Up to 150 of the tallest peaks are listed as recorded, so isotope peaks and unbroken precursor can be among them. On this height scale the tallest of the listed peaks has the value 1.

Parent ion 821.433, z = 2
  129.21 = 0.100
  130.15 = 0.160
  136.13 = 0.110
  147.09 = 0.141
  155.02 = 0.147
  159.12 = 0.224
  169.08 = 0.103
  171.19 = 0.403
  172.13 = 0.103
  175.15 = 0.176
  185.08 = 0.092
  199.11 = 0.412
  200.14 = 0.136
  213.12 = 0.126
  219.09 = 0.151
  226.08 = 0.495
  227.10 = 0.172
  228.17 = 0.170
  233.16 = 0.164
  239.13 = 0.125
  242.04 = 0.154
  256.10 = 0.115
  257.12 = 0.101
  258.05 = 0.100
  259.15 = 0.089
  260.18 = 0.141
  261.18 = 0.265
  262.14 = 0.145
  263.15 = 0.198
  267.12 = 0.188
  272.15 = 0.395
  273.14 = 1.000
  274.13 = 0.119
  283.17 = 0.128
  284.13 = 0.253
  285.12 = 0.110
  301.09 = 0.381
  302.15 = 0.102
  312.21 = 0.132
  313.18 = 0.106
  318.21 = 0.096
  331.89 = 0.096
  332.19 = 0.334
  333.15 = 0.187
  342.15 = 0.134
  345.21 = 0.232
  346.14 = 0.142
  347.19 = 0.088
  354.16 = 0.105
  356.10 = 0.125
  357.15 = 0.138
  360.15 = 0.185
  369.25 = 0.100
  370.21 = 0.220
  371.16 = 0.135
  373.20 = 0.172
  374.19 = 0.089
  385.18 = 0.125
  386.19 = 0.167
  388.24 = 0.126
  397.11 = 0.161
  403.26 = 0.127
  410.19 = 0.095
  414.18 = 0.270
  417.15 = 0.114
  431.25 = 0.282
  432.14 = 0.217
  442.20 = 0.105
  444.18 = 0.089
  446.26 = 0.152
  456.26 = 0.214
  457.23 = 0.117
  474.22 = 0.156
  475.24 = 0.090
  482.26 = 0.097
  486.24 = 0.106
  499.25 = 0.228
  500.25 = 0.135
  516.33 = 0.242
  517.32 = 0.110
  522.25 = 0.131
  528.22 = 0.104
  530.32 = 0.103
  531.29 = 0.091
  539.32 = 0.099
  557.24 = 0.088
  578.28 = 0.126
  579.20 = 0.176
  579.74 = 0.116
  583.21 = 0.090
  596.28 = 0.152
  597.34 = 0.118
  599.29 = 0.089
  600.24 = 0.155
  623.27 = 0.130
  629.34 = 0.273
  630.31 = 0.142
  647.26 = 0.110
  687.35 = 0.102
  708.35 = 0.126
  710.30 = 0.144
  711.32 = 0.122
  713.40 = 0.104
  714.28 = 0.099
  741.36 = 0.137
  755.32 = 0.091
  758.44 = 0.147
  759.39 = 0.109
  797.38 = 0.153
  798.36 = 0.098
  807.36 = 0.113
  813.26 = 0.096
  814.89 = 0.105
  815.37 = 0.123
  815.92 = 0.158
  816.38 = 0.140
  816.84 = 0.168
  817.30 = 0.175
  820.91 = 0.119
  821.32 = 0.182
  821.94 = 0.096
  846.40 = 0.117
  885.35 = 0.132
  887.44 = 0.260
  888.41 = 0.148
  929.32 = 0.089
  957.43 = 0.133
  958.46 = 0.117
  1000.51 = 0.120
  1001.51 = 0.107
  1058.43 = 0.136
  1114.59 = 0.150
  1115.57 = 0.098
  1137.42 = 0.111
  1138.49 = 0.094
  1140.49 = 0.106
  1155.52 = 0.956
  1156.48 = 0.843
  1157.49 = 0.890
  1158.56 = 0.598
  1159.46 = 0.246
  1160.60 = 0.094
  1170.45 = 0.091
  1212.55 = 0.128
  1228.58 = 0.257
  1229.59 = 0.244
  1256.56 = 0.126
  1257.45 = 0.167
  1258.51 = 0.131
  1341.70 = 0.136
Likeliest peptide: NWINNLEEIQQLK [99%]
Modified residues: none
Molecular formula: C73H116N20O23
Calculated monoisotopic mass: 1640.8522 Da
Explained intensity: 23%
Bond coverage: 11 of 12
Organism: Trichodesmium erythraeum
Fragment matches: 273.14 a(2) | 301.09 b(2) | 629.34 y(5) | 414.18 b(3) | 887.44 y(7) | 1228.58 y(10) | 284.13 b(2)-NH3 | 1229.59 y(10) iso1 | 516.33 y(4) | 499.25 y(4)-NH3 | 159.12 immonium W | 370.21 y(3)-H2O | 386.19 a(3) | 397.11 b(3)-NH3 | 1114.59 y(9) | 888.41 y(7) iso1 | 758.44 y(6) | 630.31 y(5) iso1 | 260.18 y(2) | 147.09 y(1) | 1341.70 y(11) | 283.17 b(2)-H2O | 388.24 y(3) | 1000.51 y(8) | 517.32 y(4) iso1 | 528.22 b(4) | 1115.57 y(9) iso1 | 755.32 b(6)

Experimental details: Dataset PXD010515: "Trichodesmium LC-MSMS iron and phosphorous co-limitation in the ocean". Species sampled: Trichodesmium erythraeum IMS101. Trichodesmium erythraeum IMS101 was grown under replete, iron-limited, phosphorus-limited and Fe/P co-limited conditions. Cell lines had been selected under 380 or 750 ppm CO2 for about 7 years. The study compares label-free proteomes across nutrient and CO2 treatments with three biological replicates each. Conditions of this sample: strain: IMS101. Digest: trypsin. The mass spectrometer used for acquisition was Orbitrap Fusion. The fragment scans are low resolution (about ±0.5 m/z).